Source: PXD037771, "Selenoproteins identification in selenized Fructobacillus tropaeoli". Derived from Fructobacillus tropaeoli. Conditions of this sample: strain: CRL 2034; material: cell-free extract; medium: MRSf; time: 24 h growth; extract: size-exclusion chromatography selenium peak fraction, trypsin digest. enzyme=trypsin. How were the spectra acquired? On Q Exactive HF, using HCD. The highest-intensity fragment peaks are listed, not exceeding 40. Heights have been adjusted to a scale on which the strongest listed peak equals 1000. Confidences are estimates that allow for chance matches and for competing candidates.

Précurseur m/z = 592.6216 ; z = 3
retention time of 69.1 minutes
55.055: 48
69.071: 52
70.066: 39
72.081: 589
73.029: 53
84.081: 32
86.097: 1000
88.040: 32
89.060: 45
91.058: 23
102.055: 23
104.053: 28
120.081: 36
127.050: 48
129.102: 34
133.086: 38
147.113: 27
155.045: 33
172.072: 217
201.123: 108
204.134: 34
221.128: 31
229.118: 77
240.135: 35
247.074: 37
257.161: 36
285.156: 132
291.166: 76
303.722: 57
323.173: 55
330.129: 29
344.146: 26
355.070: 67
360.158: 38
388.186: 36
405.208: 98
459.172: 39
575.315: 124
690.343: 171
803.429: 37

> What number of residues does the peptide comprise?
17 residues long.

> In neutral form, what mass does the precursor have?
M = (m/z − 1.00728) × 3 = 1774.843 Da.

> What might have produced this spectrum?
GNLMDIDDVIDGLNSGK
Conf.: confident, 99%

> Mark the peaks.
72.081 [Imm-V]; 84.081 [Imm-K-NH3]; 86.097 [Imm-L/I]; 88.040 [Imm-D]; 104.053 [Imm-M]; 129.102 [y1-H2O]; 147.113 [y1]; 155.045 [b2-NH3]; 172.072 [b2]; 201.123 [internal DI-CO]; 204.134 [y2]; 229.118 [internal DI]; 247.074 [internal MD]; 257.161 [a3]; 285.156 [b3]; 291.166 [y3]; 330.129 [internal DDV]; 344.146 [internal DID]; 360.158 [internal LMD]; 388.186 [y4-NH3]; 405.208 [y4]; 459.172 [internal DIDD]; 575.315 [y6]; 690.343 [y7]; 803.429 [y8]

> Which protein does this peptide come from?
D-lactate dehydrogenase (FTRO_0060350, A0A3F3HFV6), residues 236 to 252.